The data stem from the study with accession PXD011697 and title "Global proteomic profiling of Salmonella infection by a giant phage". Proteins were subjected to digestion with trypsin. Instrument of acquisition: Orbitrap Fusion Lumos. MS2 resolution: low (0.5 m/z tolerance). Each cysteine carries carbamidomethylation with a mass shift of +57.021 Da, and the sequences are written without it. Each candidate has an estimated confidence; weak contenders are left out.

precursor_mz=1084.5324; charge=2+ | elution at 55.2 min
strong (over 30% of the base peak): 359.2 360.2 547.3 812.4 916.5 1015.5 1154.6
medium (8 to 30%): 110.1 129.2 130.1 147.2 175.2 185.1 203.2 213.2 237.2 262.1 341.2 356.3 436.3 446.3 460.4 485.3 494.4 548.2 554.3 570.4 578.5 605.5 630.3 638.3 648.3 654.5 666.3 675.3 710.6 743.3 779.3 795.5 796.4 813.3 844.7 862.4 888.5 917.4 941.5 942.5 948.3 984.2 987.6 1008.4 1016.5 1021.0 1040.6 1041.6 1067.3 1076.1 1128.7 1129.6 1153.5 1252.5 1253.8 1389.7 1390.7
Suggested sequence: TTAGDGYIHVLVEHQSTPDK
Confidence in the match: 99%
PTMs: none; Precursor mass error: -2.0 ppm; Intensity explained: 62%; Bonds covered: 16 of 19; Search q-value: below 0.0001; Observed mass: 2167.050 Da
Annotated peaks:
110.1: imm H
129.2: y1-H2O+
147.2: y1+
175.2: a2+
185.1: b2-H2O+
203.2: b2+
262.1: y2+
341.2: y3-H2O+
359.2: y3+
360.2: y3+ isotope
446.3: b5+
460.4: y4+
485.3: b6-H2O+
547.3: y5+
638.3: a7+
648.3: b7-H2O+
666.3: b7+
675.3: y6+
779.3: b8+
812.4: y7+
813.3: y7+ isotope
888.5: a9+
916.5: b9+
917.4: b9+ isotope
941.5: y8+
948.3: y17++
1015.5: b10+
1016.5: b10+ isotope
1040.6: y9+
1128.7: b11+
1153.5: y10+
1252.5: y11+
1389.7: y12+
1390.7: y12+ isotope